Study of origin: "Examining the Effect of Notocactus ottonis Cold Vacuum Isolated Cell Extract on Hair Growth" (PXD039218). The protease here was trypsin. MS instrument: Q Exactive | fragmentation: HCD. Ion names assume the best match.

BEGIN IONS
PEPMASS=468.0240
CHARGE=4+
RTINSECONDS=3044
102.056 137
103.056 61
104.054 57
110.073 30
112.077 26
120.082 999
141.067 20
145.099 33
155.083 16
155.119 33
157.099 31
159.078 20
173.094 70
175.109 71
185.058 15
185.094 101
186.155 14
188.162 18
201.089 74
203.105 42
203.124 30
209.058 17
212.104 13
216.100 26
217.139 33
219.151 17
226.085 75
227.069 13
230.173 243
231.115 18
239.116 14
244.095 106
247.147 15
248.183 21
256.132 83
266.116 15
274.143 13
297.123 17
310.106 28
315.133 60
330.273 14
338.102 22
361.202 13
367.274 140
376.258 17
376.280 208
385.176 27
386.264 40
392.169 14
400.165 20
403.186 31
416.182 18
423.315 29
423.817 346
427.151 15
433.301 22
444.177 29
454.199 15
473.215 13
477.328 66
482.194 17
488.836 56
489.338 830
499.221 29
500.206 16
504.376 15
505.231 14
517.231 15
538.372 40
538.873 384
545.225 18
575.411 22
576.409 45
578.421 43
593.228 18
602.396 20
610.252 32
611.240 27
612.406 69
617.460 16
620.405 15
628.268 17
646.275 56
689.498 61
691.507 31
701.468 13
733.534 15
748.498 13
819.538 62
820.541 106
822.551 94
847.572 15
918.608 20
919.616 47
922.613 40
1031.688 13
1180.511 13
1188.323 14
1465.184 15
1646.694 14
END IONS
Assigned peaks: 102.06 (imm E), 104.05 (imm M), 120.08 (imm F), 145.10 (int TA-CO), 155.08 (int TA-H2O), 173.09 (int TA), 175.11 (a2), 185.09 (b2-H2O), 201.09 (int AE), 203.11 (b2), 216.10 (int EN-CO), 219.15 (int FV-CO), 226.09 (int EN-H2O), 230.17 (whole tag), 244.10 (int EN), 247.15 (int FV), 256.13 (b3-H2O), 274.14 (b3), 297.12 (int AEN-H2O), 315.13 (int AEN), 367.27 (y2++), 376.28 (y1), 385.18 (b4-H2O), 403.19 (b4), 416.18 (int TAEN), 423.82 (y3++), 444.18 (int AENE), 489.34 (y4++), 499.22 (b5-H2O), 500.21 (b5-NH3), 517.23 (b5), 538.87 (y5++), 602.40 (int MLK[TMT6plex]), 612.41 (y6++), 628.27 (b6-H2O), 646.28 (b6), 701.47 (int VMLK[TMT6plex]), 733.53 (y2)
Candidate: TTAENEFVMLK[TMT6plex]K[TMT6plex] [very strong, 99%]
Molecular formula: C78[13C]8H143N17[15N]2O24S; Monoisotopic mass: 1868.0483 Da; Share of listed intensity explained: 73%; Neutral mass: 1868.067 Da; Stretches of unproven order: none